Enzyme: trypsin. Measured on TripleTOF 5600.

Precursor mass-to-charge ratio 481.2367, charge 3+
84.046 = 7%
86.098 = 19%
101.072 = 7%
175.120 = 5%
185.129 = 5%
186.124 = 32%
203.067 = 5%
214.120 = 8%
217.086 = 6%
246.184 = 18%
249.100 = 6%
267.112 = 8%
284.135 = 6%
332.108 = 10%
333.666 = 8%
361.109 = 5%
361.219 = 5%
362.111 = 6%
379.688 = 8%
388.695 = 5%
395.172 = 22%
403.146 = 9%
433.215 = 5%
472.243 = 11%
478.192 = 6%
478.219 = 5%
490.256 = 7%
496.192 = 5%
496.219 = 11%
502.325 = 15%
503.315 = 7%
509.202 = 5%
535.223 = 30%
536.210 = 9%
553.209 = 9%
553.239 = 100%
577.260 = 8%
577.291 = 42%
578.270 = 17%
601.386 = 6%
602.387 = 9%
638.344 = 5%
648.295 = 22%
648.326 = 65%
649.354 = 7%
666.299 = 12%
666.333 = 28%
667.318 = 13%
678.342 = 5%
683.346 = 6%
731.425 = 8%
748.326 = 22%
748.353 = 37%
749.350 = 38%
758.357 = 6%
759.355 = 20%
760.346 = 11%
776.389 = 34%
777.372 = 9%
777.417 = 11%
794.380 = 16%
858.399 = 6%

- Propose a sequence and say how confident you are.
    [+42.0106]-SHQTGIQASEDVK	high, 99%

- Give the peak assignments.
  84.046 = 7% [E-H2O immonium]
86.098 = 19% [L/I immonium]
101.072 = 7% [Q immonium]
175.120 = 5% [?]
185.129 = 5% [?]
186.124 = 32% [?]
203.067 = 5% [?]
214.120 = 8% [?]
217.086 = 6% [int. SE]
246.184 = 18% [y(2)]
249.100 = 6% [b(2)-H2O]
267.112 = 8% [b(2)]
284.135 = 6% [?]
332.108 = 10% [?]
333.666 = 8% [b(6)++]
361.109 = 5% [?]
361.219 = 5% [?]
362.111 = 6% [?]
379.688 = 8% [y(7)-H2O++]
388.695 = 5% [y(7)++]
395.172 = 22% [b(3)]
403.146 = 9% [?]
433.215 = 5% [b(8)++]
472.243 = 11% [y(4)-H2O]
478.192 = 6% [?]
478.219 = 5% [?]
490.256 = 7% [y(4)]
496.192 = 5% [?]
496.219 = 11% [b(4)]
502.325 = 15% [?]
503.315 = 7% [?]
509.202 = 5% [?]
535.223 = 30% [b(5)-H2O]
536.210 = 9% [b(5)-NH3]
553.209 = 9% [?]
553.239 = 100% [b(5)]
577.260 = 8% [?]
577.291 = 42% [y(5)]
578.270 = 17% [?]
601.386 = 6% [?]
602.387 = 9% [?]
638.344 = 5% [?]
648.295 = 22% [b(12)++]
648.326 = 65% [y(6)]
649.354 = 7% [?]
666.299 = 12% [?]
666.333 = 28% [b(6)]
667.318 = 13% [?]
678.342 = 5% [?]
683.346 = 6% [?]
731.425 = 8% [?]
748.326 = 22% [?]
748.353 = 37% [?]
749.350 = 38% [?]
758.357 = 6% [?]
759.355 = 20% [y(7)-NH3]
760.346 = 11% [?]
776.389 = 34% [y(7)]
777.372 = 9% [b(7)-NH3]
777.417 = 11% [?]
794.380 = 16% [b(7)]
858.399 = 6% [?]

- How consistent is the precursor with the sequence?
  Expected m/z 481.2354; deviation +2.6 ppm.